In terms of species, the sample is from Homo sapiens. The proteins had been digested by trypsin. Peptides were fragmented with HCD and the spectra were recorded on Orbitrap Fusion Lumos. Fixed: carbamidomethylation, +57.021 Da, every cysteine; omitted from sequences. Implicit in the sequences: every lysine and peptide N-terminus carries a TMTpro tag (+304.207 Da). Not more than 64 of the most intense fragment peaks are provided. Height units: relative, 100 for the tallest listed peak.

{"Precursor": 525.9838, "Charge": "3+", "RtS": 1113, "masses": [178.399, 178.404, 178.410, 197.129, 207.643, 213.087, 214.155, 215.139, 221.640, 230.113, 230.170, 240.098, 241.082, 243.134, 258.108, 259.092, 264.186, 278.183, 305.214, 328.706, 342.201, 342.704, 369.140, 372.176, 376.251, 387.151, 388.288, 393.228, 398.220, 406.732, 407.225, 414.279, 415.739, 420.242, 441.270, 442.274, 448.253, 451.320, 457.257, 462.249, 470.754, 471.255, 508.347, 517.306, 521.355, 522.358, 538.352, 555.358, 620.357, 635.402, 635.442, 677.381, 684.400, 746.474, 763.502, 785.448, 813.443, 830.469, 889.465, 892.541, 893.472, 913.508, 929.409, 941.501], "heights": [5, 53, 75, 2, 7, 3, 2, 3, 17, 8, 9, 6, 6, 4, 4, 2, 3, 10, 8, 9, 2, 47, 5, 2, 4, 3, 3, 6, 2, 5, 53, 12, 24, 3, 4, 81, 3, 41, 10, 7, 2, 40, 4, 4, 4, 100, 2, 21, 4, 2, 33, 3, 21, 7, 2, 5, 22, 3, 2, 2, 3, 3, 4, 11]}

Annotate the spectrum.
internal-LE-CO = 215.139; b1++ = 221.640; internal-EQ-CO = 230.113; internal-EQ-H2O = 240.098; internal-EE-H2O = 241.082; internal-LE = 243.134; internal-EQ = 258.108; internal-EE = 259.092; b2++ = 278.183; cleaved tag = 305.214; b3++ = 342.704; internal-EEQ-H2O = 369.140; internal-LEE = 372.176; internal-EEQ = 387.151; b4-H2O++ = 398.220; b4++ = 407.225; a1 = 414.279; b1 = 442.274; y1 = 451.320; b5-H2O++ = 462.249; b5++ = 471.255; y2 = 522.358; b2 = 555.358; y3 = 635.442; b3 = 684.400; y4-NH3 = 746.474; y4 = 763.502; a4 = 785.448; b4 = 813.443; y5 = 892.541; a5 = 913.508; b5 = 941.501

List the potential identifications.
HLEEQIAK, 0.99

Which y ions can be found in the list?
y1, y2, y3, y4 and y5.